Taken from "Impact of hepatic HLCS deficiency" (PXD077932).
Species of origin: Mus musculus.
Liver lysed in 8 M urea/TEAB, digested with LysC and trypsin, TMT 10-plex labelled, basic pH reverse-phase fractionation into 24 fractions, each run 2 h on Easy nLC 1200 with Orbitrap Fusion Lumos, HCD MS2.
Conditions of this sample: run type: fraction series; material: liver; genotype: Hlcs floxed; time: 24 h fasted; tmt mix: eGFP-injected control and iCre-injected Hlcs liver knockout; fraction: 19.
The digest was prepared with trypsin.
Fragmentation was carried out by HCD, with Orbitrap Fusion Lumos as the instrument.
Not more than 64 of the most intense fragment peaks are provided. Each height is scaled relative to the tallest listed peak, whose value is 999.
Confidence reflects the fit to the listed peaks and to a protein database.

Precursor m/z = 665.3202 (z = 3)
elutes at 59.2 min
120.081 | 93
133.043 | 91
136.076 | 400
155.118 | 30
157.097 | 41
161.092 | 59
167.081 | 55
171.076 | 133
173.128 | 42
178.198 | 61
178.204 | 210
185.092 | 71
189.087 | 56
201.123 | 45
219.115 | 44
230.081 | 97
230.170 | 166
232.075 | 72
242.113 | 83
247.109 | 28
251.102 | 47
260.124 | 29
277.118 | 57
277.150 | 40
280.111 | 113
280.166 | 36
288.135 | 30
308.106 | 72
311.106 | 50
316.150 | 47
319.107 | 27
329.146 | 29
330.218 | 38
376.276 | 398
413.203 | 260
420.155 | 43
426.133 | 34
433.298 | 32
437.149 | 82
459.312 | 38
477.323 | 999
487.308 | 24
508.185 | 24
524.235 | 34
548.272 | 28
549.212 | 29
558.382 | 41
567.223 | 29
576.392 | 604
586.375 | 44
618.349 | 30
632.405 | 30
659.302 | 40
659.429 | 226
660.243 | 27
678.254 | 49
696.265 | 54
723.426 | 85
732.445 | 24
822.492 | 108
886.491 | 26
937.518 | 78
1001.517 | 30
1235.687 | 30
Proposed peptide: no peptide assigned